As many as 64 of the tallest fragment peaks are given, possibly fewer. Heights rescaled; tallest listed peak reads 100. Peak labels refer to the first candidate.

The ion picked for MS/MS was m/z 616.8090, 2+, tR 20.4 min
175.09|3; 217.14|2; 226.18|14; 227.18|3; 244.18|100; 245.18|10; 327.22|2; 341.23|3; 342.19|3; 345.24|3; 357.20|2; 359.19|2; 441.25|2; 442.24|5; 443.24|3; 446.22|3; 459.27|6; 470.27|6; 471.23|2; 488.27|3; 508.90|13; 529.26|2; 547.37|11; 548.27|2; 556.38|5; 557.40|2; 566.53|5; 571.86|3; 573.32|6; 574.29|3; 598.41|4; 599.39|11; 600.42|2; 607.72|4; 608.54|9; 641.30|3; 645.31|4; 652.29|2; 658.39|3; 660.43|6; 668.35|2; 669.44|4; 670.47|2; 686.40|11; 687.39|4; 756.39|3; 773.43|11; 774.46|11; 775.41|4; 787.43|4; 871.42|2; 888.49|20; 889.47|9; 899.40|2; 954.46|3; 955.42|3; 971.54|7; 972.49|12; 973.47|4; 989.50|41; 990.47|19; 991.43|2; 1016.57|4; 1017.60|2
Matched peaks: 244.18 y(2) +PK, 359.19 y(3) +D, 446.22 y(4) +S, 547.37 y(5) +T, 660.43 y(6) +I, 774.46 y(7) +N, 888.49 y(8) +N, 1016.57 y(9) +K, 508.90 y(9)²⁺, 217.14 b(2) +TD, 345.24 b(3) +K, 459.27 b(4) +N, 573.32 b(5) +N, 686.40 b(6) +I, 787.43 b(7) +T, 989.50 b(9) +SD, 226.18 y(2)-H2O, 341.23 y(3)-H2O, 342.19 y(3)-NH3, 529.26 y(5)-H2O, 756.39 y(7)-H2O, 871.42 y(8)-NH3, 327.22 b(3)-H2O, 441.25 b(4)-H2O, 442.24 b(4)-NH3, 556.38 b(5)-NH3, 668.35 b(6)-H2O, 669.44 b(6)-NH3, 971.54 b(9)-H2O, 972.49 b(9)-NH3, 658.39 a(6), 548.27 y(5) M+1, 557.40 b(5)-NH3 M+1, 670.47 b(6)-NH3 M+1, 687.39 b(6) M+1, 775.41 y(7) M+1, 889.47 y(8) M+1, 973.47 b(9)-NH3 M+1, 990.47 b(9) M+1, 1017.60 y(9) M+1
Rank 1: TDKNNITSDPK
Estimated confidence: very high, 99%
Modified residues: none | Formula: C50H85N15O21 | Mass error: -0.8 ppm | Bonds covered: 8 of 10 | Neutral mass: 1231.603 Da | Residues whose order the peaks leave open: T1-D2, P10-K11

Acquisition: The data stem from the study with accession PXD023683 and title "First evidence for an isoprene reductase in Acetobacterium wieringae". Sample details: organism: enrichment culture (Acetobacterium wieringae and Comamonas sp.); material: cells; medium: H2/bicarbonate minimal medium; treatment: no isoprene; time: 10 days. The digesting enzyme was trypsin. Acquisition details: instrument Orbitrap Fusion Lumos, fragmentation HCD. MS2 resolution: low (0.5 m/z tolerance).